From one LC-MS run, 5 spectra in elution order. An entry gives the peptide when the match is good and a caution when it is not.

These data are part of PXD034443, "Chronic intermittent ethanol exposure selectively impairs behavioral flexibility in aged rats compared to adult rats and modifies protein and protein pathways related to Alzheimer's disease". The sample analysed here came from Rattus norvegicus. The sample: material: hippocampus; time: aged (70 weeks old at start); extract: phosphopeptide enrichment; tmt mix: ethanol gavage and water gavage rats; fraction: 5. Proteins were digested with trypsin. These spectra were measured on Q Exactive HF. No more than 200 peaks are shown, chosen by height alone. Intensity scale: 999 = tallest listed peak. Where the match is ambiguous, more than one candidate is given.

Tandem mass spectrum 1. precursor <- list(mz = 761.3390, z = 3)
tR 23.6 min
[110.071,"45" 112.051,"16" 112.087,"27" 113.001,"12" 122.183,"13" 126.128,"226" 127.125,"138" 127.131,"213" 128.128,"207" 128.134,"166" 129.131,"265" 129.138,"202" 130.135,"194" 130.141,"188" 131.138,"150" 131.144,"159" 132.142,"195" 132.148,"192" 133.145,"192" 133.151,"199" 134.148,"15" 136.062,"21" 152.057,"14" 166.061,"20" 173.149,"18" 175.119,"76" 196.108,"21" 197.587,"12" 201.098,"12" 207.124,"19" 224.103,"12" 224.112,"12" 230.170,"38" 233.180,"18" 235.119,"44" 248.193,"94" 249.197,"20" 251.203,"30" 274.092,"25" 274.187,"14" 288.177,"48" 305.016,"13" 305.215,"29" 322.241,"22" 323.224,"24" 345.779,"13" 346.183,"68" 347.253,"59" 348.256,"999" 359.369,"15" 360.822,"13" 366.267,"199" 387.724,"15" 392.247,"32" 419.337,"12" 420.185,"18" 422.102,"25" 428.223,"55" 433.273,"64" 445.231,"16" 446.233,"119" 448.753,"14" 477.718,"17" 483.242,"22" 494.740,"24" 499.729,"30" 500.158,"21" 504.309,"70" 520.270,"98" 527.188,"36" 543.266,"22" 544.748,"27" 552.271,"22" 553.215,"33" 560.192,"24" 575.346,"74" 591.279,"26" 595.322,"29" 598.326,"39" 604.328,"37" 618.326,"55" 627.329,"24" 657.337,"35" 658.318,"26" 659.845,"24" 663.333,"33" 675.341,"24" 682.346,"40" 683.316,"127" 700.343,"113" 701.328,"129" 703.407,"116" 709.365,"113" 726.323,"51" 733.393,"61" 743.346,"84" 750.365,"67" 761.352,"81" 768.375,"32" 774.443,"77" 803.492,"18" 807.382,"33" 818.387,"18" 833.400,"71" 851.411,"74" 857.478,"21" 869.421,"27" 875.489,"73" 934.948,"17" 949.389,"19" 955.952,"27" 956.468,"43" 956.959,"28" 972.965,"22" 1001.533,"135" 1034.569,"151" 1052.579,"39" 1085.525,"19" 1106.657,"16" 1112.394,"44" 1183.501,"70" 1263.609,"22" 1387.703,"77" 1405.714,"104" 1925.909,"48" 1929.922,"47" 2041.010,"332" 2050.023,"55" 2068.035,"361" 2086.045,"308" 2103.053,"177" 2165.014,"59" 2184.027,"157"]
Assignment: [TMTpro]-QAAQATGS[Phospho]PHTS[Phospho]PTHGGGR
Estimated confidence: 40%
Alternative assignments: [TMTpro]-QAAQATGS[Phospho]PHT[Phospho]SPTHGGGR (40%); [TMTpro]-QAAQATGS[Phospho]PHTSPT[Phospho]HGGGR (20%)
These differ only in where the modification sits.
Precursor neutral mass: 2280.995 Da
Identified fragments under the best match: 175.119 -> y1+, 346.183 -> y4+, 483.242 -> y5+, 949.389 -> y9+, 1183.501 -> y11+, 433.273 -> b1+, 504.309 -> b2+, 575.346 -> b3+, 703.407 -> b4+, 774.443 -> b5+, 875.489 -> b6+, 663.333 -> y7-H2O+, 750.365 -> y8-H3PO4+, 851.411 -> y9-H3PO4+, 494.740 -> y10-H3PO4++, 1085.525 -> y11-H3PO4+, 543.266 -> y11-H3PO4++, 857.478 -> b6-H2O+, 1001.533 -> b8-H3PO4+, 618.326 -> b10-H3PO4++, 110.071 -> imm(H), 112.087 -> imm(R-NH3), 305.215 -> tag ion, 126.128 -> reporter ion, 127.125 -> reporter ion, 127.131 -> reporter ion, 128.128 -> reporter ion, 128.134 -> reporter ion, 129.131 -> reporter ion, 129.138 -> reporter ion, 130.135 -> reporter ion, 130.141 -> reporter ion, 131.138 -> reporter ion, 131.144 -> reporter ion, 132.142 -> reporter ion, 132.148 -> reporter ion, 133.145 -> reporter ion, 133.151 -> reporter ion, 134.148 -> reporter ion

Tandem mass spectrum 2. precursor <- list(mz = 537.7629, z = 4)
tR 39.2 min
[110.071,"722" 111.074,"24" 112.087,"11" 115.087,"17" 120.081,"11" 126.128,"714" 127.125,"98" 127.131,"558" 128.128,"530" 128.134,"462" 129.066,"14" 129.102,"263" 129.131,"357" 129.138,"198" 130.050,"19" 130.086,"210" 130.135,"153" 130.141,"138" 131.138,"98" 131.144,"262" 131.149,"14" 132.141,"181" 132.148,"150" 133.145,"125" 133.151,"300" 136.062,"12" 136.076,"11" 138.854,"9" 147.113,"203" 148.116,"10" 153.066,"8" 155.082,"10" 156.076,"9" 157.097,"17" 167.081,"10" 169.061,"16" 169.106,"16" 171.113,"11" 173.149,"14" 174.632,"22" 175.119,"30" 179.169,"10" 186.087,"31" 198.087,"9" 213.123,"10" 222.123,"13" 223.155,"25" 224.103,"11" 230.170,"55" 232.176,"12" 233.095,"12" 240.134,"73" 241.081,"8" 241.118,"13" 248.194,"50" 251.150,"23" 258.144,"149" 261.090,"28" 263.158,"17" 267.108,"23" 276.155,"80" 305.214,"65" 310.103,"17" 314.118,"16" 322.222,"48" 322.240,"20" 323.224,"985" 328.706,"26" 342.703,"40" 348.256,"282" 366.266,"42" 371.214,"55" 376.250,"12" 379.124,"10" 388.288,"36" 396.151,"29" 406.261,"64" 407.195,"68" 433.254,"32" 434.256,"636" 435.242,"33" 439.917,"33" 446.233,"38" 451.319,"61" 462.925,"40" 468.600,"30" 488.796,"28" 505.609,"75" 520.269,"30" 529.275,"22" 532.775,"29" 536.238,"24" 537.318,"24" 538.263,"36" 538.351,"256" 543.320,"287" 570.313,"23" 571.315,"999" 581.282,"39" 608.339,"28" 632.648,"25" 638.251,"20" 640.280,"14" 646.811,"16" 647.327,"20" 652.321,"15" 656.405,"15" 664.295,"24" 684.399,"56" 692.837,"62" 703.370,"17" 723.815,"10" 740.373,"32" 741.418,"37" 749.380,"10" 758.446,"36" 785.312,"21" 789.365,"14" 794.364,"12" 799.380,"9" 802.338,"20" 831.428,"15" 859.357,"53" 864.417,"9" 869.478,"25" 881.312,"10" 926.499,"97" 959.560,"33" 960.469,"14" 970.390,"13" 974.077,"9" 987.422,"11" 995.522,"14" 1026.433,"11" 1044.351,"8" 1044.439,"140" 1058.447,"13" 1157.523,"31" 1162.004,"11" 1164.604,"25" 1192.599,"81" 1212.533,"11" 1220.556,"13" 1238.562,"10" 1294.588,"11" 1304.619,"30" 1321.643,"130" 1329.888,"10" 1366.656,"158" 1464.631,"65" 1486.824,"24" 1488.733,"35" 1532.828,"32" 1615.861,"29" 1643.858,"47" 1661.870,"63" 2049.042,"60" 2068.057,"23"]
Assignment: [TMTpro]-EHLGQGS[Phospho]SQEMEK[TMTpro]
Estimated confidence: 55%
Alternative assignments: [TMTpro]-EHLGQGSS[Phospho]QEMEK[TMTpro] (45%)
These differ only in where the modification sits.
Source protein: Secretogranin-2 (Scg2, P10362)
Precursor neutral mass: 2147.022 Da
Identified fragments under the best match: 451.319 -> y1+, 640.280 -> y8++, 1464.631 -> y10+, 789.365 -> y11++, 434.256 -> b1+, 571.315 -> b2+, 684.399 -> b3+, 342.703 -> b3++, 741.418 -> b4+, 371.214 -> b4++, 869.478 -> b5+, 435.242 -> b5++, 926.499 -> b6+, 1366.656 -> y10-H3PO4+, 723.815 -> y10-H2O++, 740.373 -> y11-H3PO4++, 995.522 -> b7-H3PO4+, 406.261 -> a1+, 543.320 -> a2+, 656.405 -> a3+, 171.113 -> internal LG, 186.087 -> internal GQ, 223.155 -> internal HL-CO, 233.095 -> internal EM-CO, 251.150 -> internal HL, 261.090 -> internal EM, 110.071 -> imm(H), 305.214 -> tag ion, 126.128 -> reporter ion, 127.125 -> reporter ion, 127.131 -> reporter ion, 128.128 -> reporter ion, 128.134 -> reporter ion, 129.131 -> reporter ion, 129.138 -> reporter ion, 130.135 -> reporter ion, 130.141 -> reporter ion, 131.138 -> reporter ion, 131.144 -> reporter ion, 131.149 -> reporter ion, 132.141 -> reporter ion, 132.148 -> reporter ion, 133.145 -> reporter ion, 133.151 -> reporter ion, 111.074 -> imm(H) isotope

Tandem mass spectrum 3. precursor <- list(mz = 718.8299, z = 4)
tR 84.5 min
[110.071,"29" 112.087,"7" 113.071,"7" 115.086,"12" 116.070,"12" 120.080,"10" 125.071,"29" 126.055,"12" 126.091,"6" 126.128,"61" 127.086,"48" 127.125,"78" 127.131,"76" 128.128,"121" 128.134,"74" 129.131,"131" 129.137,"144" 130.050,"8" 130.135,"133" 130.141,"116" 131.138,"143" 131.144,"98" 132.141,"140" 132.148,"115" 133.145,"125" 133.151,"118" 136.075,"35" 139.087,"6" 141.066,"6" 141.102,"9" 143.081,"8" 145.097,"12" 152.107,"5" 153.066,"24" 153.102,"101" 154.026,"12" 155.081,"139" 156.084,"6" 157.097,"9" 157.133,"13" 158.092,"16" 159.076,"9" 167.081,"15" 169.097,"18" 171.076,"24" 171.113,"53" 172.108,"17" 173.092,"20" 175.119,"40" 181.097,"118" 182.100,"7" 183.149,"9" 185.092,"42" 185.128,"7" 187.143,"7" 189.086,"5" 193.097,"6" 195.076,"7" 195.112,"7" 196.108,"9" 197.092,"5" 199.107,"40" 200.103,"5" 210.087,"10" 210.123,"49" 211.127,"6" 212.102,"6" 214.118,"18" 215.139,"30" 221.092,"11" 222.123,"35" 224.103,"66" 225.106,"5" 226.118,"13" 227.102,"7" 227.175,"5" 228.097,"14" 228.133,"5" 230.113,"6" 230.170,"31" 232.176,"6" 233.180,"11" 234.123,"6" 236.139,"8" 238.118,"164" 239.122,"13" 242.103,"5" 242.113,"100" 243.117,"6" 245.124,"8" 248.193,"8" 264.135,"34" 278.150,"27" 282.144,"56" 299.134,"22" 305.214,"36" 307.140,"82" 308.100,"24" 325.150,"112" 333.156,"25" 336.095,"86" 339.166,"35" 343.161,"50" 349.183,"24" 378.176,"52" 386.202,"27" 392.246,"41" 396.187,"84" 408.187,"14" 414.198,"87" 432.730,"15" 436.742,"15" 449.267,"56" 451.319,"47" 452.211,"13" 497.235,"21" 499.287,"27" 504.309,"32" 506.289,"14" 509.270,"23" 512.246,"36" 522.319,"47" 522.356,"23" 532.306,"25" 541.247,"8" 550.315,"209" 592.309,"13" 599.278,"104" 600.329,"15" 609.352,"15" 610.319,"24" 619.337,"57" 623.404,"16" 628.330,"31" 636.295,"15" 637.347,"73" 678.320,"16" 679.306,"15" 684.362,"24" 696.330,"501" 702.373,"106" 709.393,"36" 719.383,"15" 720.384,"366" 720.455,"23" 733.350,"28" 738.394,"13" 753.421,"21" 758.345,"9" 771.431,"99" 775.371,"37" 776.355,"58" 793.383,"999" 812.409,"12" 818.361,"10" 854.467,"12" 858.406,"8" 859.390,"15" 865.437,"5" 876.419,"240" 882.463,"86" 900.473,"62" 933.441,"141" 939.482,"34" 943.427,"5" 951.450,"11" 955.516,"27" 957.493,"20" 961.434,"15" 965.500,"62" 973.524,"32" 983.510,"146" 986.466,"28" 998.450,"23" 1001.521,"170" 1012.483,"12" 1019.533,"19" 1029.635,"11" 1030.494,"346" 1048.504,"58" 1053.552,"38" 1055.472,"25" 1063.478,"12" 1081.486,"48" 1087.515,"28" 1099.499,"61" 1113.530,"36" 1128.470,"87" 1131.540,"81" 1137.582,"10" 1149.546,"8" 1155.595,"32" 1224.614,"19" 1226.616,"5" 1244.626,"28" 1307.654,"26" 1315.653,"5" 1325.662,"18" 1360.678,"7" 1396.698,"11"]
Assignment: [TMTpro]-SGTST[Phospho]PTTPGSTAITPGT[Phospho]PPSYSSR
Estimated confidence: 95%
Matched intensity: 64%
Source protein: Microtubule-associated protein 2 (Map2, P15146)
Precursor neutral mass: 2871.290 Da
Identified fragments: 175.119 -> y1+, 349.183 -> y3+, 512.246 -> y4+, 599.278 -> y5+, 696.330 -> y6+, 793.383 -> y7+, 1128.470 -> y10+, 392.246 -> b1+, 449.267 -> b2+, 550.315 -> b3+, 637.347 -> b4+, 818.361 -> b5+, 158.092 -> y1-NH3+, 245.124 -> y2-NH3+, 678.320 -> y6-H2O+, 679.306 -> y6-NH3+, 775.371 -> y7-H2O+, 776.355 -> y7-NH3+, 876.419 -> y8-H3PO4+, 933.441 -> y9-H3PO4+, 1030.494 -> y10-H3PO4+, 1131.540 -> y11-H3PO4+, 1244.626 -> y12-H3PO4+, 1315.653 -> y13-H3PO4+, 532.306 -> b3-H2O+, 619.337 -> b4-H2O+, 998.450 -> b7-H2O+, 1019.533 -> b8-H3PO4+, 1099.499 -> b8-H2O+, 522.319 -> a3+, 609.352 -> a4+, 127.086 -> internal PG-CO, 141.066 -> internal GT-H2O, 145.097 -> internal TA-CO, 155.081 -> internal PG, 157.097 -> internal PS-CO, 157.133 -> internal AI-CO, 159.076 -> internal GT, 167.081 -> internal PS-H2O, 171.076 -> internal TS-H2O, 171.113 -> internal PT-CO, 173.092 -> internal TA, 181.097 -> internal PT-H2O, 185.092 -> internal PS, 185.128 -> internal AI, 187.143 -> internal IT-CO, 189.086 -> internal TS, 195.112 -> internal PP, 199.107 -> internal PT, 215.139 -> internal IT, 224.103 -> internal PGS-H2O, 242.113 -> internal PGS, 264.135 -> internal PPS-H2O, 282.144 -> internal PPS, 336.095 -> internal PGT[Phospho], 343.161 -> internal TPGS, 414.198 -> internal PGSTA, 112.087 -> imm(R-NH3), 136.075 -> imm(Y), 305.214 -> tag ion, 126.128 -> reporter ion, 127.125 -> reporter ion, 127.131 -> reporter ion, 128.128 -> reporter ion, 128.134 -> reporter ion, 129.131 -> reporter ion, 129.137 -> reporter ion, 130.135 -> reporter ion, 130.141 -> reporter ion, 131.138 -> reporter ion, 131.144 -> reporter ion, 132.141 -> reporter ion, 132.148 -> reporter ion, 133.145 -> reporter ion, 133.151 -> reporter ion, 156.084 -> internal PG isotope, 182.100 -> internal PT-H2O isotope, 225.106 -> internal PGS-H2O isotope, 243.117 -> internal PGS isotope

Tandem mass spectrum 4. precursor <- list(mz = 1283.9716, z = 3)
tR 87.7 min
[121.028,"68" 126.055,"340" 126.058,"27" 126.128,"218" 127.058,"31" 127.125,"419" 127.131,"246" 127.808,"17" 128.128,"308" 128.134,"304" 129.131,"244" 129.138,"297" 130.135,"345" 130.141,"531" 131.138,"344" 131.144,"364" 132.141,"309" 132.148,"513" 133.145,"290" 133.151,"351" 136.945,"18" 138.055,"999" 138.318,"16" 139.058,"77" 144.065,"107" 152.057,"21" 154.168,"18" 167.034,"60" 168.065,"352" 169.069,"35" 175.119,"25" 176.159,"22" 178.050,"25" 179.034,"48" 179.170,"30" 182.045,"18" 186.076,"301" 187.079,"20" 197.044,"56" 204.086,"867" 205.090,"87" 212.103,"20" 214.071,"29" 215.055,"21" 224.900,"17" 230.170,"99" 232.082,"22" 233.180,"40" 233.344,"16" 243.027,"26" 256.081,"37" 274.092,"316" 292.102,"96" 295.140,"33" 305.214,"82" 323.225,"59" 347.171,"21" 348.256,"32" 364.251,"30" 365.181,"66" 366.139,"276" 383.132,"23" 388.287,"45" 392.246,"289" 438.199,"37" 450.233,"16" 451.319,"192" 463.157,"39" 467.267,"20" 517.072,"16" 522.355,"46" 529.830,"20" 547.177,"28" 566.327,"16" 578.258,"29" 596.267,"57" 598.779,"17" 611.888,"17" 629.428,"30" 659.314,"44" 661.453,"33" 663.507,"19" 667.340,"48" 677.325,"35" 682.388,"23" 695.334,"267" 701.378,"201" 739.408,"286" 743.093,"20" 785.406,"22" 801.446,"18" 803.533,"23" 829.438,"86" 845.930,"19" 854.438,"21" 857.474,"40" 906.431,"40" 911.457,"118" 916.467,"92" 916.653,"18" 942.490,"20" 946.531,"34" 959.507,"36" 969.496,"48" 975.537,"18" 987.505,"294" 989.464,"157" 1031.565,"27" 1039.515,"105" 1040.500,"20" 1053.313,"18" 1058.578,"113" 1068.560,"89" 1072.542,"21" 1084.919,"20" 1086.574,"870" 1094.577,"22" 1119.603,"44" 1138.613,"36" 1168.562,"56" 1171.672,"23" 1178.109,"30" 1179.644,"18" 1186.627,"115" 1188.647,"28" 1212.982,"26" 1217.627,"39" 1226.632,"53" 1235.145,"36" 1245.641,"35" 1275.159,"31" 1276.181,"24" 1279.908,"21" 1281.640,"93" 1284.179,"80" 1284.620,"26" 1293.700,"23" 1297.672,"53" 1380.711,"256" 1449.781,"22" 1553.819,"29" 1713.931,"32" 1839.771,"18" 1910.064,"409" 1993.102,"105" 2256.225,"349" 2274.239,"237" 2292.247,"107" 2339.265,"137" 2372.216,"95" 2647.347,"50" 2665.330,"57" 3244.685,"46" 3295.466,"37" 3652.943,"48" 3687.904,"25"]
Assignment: [TMTpro]-SPPDQSAVPNT[Phospho]PPST[Phospho]PVK[TMTpro]LEGAGDGC[Carbamidomethyl]AK[TMTpro]
Estimated confidence: 85%
Alternative assignments: [TMTpro]-SPPDQSAVPNT[Phospho]PPS[Phospho]TPVK[TMTpro]LEGAGDGC[Carbamidomethyl]AK[TMTpro] (15%)
These differ only in where the modification sits.
Matched intensity: 56%
Source protein: Adducin 1 (Add1, A0ABK0LRD9)
Precursor neutral mass: 3848.893 Da
Identified fragments under the best match: 451.319 -> y1+, 522.355 -> y2+, 682.388 -> y3+, 739.408 -> y4+, 854.438 -> y5+, 911.457 -> y6+, 1039.515 -> y8+, 1168.562 -> y9+, 1281.640 -> y10+, 1713.931 -> y11+, 857.474 -> y11++, 1910.064 -> y13+, 2372.216 -> y17+, 392.246 -> b1+, 701.378 -> b4+, 829.438 -> b5+, 916.467 -> b6+, 987.505 -> b7+, 1086.574 -> b8+, 1297.672 -> b10+, 946.531 -> y13-H2O++, 1993.102 -> y14-H3PO4+, 2274.239 -> y17-H3PO4+, 969.496 -> b7-H2O+, 1068.560 -> b8-H2O+, 1380.711 -> b11-H3PO4+, 2665.330 -> b19-NH3+, 364.251 -> a1+, 801.446 -> a5+, 959.507 -> a7+, 1058.578 -> a8+, 438.199 -> internal PPDQ, 463.157 -> internal T[Phospho]PPS, 596.267 -> internal PPDQSA, 629.428 -> internal PVK[TMTpro], 305.214 -> tag ion, 126.128 -> reporter ion, 127.125 -> reporter ion, 127.131 -> reporter ion, 128.128 -> reporter ion, 128.134 -> reporter ion, 129.131 -> reporter ion, 129.138 -> reporter ion, 130.135 -> reporter ion, 130.141 -> reporter ion, 131.138 -> reporter ion, 131.144 -> reporter ion, 132.141 -> reporter ion, 132.148 -> reporter ion, 133.145 -> reporter ion, 133.151 -> reporter ion

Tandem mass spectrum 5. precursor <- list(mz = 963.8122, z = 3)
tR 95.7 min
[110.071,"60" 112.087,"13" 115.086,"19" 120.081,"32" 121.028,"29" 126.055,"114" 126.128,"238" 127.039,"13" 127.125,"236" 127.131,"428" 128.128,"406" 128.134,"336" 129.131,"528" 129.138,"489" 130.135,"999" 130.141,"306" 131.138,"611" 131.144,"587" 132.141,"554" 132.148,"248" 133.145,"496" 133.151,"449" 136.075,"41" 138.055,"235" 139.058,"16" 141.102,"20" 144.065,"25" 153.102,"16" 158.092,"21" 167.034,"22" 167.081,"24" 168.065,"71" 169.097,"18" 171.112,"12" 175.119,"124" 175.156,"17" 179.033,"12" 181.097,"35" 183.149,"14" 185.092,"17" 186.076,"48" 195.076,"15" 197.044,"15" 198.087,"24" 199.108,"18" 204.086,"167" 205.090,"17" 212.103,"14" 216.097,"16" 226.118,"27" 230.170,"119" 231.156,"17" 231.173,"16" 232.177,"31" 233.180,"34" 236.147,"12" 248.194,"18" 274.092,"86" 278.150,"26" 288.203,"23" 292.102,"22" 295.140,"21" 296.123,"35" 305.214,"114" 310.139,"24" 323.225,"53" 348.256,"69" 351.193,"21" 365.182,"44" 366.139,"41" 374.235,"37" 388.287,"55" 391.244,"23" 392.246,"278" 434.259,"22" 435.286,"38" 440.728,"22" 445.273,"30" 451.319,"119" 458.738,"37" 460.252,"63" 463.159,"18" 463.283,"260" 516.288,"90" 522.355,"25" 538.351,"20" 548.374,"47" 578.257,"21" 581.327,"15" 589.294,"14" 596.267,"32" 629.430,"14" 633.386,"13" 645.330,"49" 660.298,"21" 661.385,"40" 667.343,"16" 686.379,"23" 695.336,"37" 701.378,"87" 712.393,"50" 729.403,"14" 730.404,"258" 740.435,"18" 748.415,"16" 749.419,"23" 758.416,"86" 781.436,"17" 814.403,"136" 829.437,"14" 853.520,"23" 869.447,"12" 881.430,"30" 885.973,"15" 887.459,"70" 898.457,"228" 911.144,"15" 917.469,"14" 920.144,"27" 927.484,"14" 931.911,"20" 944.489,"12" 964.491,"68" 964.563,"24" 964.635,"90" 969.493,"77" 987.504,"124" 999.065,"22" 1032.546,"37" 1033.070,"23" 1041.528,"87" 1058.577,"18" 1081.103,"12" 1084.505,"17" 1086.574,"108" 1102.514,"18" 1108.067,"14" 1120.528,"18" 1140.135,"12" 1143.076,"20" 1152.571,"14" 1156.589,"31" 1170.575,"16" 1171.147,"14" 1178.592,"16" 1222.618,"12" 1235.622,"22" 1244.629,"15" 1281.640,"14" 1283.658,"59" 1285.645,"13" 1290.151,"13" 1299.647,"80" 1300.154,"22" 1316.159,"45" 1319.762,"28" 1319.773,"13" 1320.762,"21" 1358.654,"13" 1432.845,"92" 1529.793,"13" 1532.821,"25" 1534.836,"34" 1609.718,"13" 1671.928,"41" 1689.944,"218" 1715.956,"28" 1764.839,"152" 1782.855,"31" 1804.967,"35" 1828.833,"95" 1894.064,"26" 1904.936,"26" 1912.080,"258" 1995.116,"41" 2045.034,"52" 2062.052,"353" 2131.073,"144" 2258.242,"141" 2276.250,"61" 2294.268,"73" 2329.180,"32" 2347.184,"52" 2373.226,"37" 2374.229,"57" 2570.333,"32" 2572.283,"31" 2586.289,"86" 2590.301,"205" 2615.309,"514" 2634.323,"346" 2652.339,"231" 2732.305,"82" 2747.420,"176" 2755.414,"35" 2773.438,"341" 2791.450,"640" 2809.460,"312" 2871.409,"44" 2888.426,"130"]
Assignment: [TMTpro]-SAPTS[Phospho]PC[Carbamidomethyl]DQELK[TMTpro]ELENNIR
Estimated confidence: 99%
Matched intensity: 52%
Source protein: Protein kinase C epsilon type (Prkce, P09216)
Precursor neutral mass: 2888.415 Da
Identified fragments: 175.119 -> y1+, 288.203 -> y2+, 516.288 -> y4+, 645.330 -> y5+, 758.416 -> y6+, 887.459 -> y7+, 1319.762 -> y8+, 1432.845 -> y9+, 1689.944 -> y11+, 1804.967 -> y12+, 2062.052 -> y14+, 392.246 -> b1+, 463.283 -> b2+, 661.385 -> b4+, 158.092 -> y1-NH3+, 869.447 -> y7-H2O+, 1671.928 -> y11-H2O+, 2045.034 -> y14-NH3+, 2131.073 -> y15-H3PO4+, 2329.180 -> y17-H3PO4+, 445.273 -> b2-H2O+, 730.404 -> b5-H3PO4+, 1102.514 -> b8-H3PO4+, 435.286 -> a2+, 633.386 -> a4+, 463.159 -> internal PTS[Phospho]P, 112.087 -> imm(R-NH3), 305.214 -> tag ion, 126.128 -> reporter ion, 127.125 -> reporter ion, 127.131 -> reporter ion, 128.128 -> reporter ion, 128.134 -> reporter ion, 129.131 -> reporter ion, 129.138 -> reporter ion, 130.135 -> reporter ion, 130.141 -> reporter ion, 131.138 -> reporter ion, 131.144 -> reporter ion, 132.141 -> reporter ion, 132.148 -> reporter ion, 133.145 -> reporter ion, 133.151 -> reporter ion, 1320.762 -> y8+ isotope